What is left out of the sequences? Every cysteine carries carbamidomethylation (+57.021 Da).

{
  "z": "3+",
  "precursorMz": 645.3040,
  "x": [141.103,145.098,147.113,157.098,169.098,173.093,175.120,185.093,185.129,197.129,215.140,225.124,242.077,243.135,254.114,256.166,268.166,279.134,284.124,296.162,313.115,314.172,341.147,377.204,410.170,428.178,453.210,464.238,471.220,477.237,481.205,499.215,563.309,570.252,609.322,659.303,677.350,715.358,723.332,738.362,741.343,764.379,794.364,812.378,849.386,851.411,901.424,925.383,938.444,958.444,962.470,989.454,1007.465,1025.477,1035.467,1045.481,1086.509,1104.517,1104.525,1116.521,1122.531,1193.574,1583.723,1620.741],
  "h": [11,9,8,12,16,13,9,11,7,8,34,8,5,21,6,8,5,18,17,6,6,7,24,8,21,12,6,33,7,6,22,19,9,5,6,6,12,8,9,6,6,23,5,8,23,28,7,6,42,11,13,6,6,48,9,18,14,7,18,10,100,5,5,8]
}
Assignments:
| m/z | ion |
|---|---|
| 147.113 | y1+ +K |
| 377.204 | y3+ +TE |
| 464.238 | y4+ +S |
| 563.309 | y5+ +V |
| 677.350 | y6+ +N |
| 764.379 | y7+ +S |
| 851.411 | y8+ +S |
| 938.444 | y9+ +S |
| 1025.477 | y10+ +S |
| 1122.531 | y11+ +P |
| 1193.574 | y12+ +A |
| 1620.741 | y17+ |
| 243.135 | b2+ +EL |
| 314.172 | b3+ +A |
| 741.343 | b8+ |
| 812.378 | b9+ +A |
| 1007.465 | y10-H2O+ |
| 1104.517 | y11-H2O+ |
| 225.124 | b2-H2O+ |
| 296.162 | b3-H2O+ |
| 723.332 | b8-H2O+ |
| 794.364 | b9-H2O+ |
| 215.140 | a2+ |
| 141.103 | AP-CO internal |
| 157.098 | PS-CO internal |
| 169.098 | AP internal |
| 185.093 | PS internal |
| 185.129 | LA internal |
| 284.124 | PAN[+0.9840] internal |
| 341.147 | PAN[+0.9840]G internal |
| 428.178 | PAN[+0.9840]GS internal |
| 499.215 | PAN[+0.9840]GSA internal |
Peptide: ELAPAN[+0.9840]GSAPSSSSNVSTEK 95%
Mods: deamidation on N6; Chemical formula: C78H128N22O35; Calculated mass: 1932.8912 Da; Precursor error: -0.6 ppm; Backbone bonds with an ion: 13 of 19; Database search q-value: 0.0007; Organism: Streptomyces rimosus; Order not shown by the fragments: E1-L2, P4-S8, T18-E19

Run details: The sample analysed here came from Streptomyces rimosus subsp. rimosus. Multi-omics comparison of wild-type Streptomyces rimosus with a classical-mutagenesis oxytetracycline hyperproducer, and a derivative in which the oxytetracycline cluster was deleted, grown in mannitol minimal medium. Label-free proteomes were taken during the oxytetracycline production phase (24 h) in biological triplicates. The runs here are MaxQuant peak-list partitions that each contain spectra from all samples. The sample: material: cells. The digesting enzyme was trypsin. Instrument used: Q Exactive HF. Fragments with a clear isotope pattern were recalculated as singly charged ions.